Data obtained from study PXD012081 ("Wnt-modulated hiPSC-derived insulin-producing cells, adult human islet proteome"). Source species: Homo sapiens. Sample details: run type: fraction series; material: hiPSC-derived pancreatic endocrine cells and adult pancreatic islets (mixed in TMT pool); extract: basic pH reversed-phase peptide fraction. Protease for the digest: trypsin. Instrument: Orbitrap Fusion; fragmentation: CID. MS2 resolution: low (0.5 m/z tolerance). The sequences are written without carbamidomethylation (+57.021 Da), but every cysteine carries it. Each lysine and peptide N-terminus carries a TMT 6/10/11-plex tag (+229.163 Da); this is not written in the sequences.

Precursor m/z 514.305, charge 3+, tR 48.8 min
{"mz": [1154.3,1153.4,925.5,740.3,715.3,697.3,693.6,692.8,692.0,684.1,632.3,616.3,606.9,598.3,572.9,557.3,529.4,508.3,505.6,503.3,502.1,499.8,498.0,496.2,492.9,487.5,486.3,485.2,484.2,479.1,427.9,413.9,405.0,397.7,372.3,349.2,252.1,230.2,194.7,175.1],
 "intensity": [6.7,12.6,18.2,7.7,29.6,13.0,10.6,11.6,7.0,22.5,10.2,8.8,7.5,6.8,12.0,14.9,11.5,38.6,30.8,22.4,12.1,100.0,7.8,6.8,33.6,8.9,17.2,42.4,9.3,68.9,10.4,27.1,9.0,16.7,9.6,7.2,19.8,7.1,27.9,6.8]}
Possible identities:
1. VVEGTPLIDGRR (prob. 99%)
PTMs: only the fixed ones; Formula: C64[13C]4H118N19[15N]O20; Calculated mass: 1539.8936 Da; Explained intensity: 55%; Bond coverage: 7 of 11; Protein: Delta(14)-sterol reductase LBR (LBR, Q14739); Residues: 280-291; Species: Homo sapiens; Residues whose order the peaks leave open: V2-E3, G4-T5, P6-L7, G10-R11
Ion assignments:
mz,ion
175.1,y1
194.7,y3^2
252.1,y4^2
397.7,b6-H2O^2
405.0,y11^3 or y7-H2O^2
413.9,y7^2
484.2,y9-NH3^2 or y9-H2O^2
485.2,y4-H2O
486.3,y4-H2O iso1
492.9,y9^2
503.3,y4
508.3,parent-H2O^3
529.4,a3
557.3,b3 or y10^2
606.9,y11^2
616.3,y5
684.1,b11^2
697.3,b5-H2O
715.3,b5
925.5,b7
1153.4,b9
1154.3,b9 iso1